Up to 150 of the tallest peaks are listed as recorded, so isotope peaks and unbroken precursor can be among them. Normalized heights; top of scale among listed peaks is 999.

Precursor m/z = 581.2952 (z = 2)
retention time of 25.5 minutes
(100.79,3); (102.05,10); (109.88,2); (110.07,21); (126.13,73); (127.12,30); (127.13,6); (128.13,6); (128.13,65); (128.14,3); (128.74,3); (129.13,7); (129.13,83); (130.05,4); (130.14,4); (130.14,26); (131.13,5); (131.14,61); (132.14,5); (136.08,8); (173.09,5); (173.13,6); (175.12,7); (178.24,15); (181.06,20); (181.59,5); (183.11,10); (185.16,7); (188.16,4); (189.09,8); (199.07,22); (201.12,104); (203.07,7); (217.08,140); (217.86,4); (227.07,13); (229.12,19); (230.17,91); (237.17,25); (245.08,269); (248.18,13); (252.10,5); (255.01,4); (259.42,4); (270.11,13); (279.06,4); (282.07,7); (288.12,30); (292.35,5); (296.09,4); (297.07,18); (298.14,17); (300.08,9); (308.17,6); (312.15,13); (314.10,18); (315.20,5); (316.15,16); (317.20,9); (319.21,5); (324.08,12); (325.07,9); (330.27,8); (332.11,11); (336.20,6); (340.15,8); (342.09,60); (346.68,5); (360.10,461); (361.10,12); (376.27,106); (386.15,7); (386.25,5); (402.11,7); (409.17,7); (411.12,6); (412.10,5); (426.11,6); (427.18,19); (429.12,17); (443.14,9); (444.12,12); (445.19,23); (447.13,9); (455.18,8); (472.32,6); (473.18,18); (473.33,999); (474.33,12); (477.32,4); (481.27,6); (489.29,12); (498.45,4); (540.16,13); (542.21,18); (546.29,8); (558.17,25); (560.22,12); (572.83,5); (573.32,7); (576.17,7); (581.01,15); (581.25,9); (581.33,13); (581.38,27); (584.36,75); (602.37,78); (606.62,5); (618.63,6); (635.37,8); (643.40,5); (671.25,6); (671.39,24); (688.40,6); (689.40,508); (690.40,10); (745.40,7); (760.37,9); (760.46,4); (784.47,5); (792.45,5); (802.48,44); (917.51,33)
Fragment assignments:
376.27 y1+ +K(tmt)
473.33 y2+ +P
602.37 y3+ +E
689.40 y4+ +S
802.48 y5+ +I
917.51 y6+ +D
245.08 b2+ +DE
360.10 b3+ +D
473.18 b4+ +I
560.22 b5+ +S
584.36 y3-H2O+
671.39 y4-H2O+
336.20 y4-H2O++
784.47 y5-H2O+
227.07 b2-H2O+
342.09 b3-H2O+
455.18 b4-H2O+
542.21 b5-H2O+
671.25 b6-H2O+
217.08 a2+
332.11 a3+
445.19 a4+
173.13 int(IS-CO)
183.11 int(IS-H2O)
201.12 int(IS)
229.12 int(DI)
298.14 int(DIS-H2O)
316.15 int(DIS)
102.05 imm. E
230.17 cleaved tag
126.13 reporter ion
127.12 reporter ion
127.13 reporter ion
128.13 reporter ion
128.13 reporter ion
128.14 reporter ion
129.13 reporter ion
129.13 reporter ion
130.14 reporter ion
130.14 reporter ion
131.13 reporter ion
131.14 reporter ion
132.14 reporter ion isotope
361.10 b3+ isotope
474.33 y2+ isotope
690.40 y4+ isotope
Putative peptide: DEDISEPK(tmt)
Conf.: firm
Formula: C46[13C]4H81N10[15N]O20; Calculated mass: 1160.5764 Da; Share of listed intensity explained: 84%; Bond coverage: 6 of 7; Source protein: DSBA-like thioredoxin domain-containing protein (GSTK1, A0ABI7Y9V5); Taxon: Felis catus; Precursor neutral mass: 1160.576 Da; Order not fixed by the main ion series: D1-E2

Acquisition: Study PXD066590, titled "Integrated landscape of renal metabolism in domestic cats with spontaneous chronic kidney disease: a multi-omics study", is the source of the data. This one is from Felis catus. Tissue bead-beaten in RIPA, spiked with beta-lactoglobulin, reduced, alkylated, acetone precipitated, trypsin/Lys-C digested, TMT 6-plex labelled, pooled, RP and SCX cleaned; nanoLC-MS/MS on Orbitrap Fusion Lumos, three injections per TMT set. The proteins underwent trypsin digestion. Instrument: Orbitrap Fusion Lumos.